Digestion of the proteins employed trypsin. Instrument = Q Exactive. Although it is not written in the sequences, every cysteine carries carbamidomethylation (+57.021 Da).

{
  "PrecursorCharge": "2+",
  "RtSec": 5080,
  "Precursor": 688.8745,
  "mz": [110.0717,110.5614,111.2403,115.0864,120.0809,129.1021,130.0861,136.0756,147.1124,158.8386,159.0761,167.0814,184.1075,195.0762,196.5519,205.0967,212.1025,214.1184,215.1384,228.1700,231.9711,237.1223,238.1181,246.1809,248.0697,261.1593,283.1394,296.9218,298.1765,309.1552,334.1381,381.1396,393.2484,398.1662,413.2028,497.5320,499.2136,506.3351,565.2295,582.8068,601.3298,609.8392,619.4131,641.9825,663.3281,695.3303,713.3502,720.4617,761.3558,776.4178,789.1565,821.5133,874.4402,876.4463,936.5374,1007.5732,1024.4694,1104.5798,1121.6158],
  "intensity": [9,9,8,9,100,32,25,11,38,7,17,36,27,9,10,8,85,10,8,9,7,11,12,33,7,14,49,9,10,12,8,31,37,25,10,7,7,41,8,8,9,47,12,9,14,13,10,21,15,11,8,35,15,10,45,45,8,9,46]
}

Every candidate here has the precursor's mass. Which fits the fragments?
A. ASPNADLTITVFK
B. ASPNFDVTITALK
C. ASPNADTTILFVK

Best fit: C
Looking at matched b and y ions, we get 8 for A, 5 for B and 12 for C.

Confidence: 99%
Identified fragments: 147.11 (y1) | 246.18 (y2) | 393.25 (y3) | 506.34 (y4) | 619.41 (y5) | 720.46 (y6) | 821.51 (y7) | 936.54 (y8) | 1007.57 (y9) | 1121.62 (y10) | 609.84 (y11 2+) | 159.08 (b2) | 129.10 (y1-H2O) | 130.09 (y1-NH3) | 228.17 (y2-H2O) | 601.33 (y11-NH3 2+) | 238.12 (b3-H2O) | 184.11 (int. PN-CO) | 212.10 (int. PN) | 215.14 (int. TI) | 261.16 (int. LF) | 283.14 (int. PNA) | 398.17 (int. PNAD) | 499.21 (int. PNADT) | 120.08 (immonium F)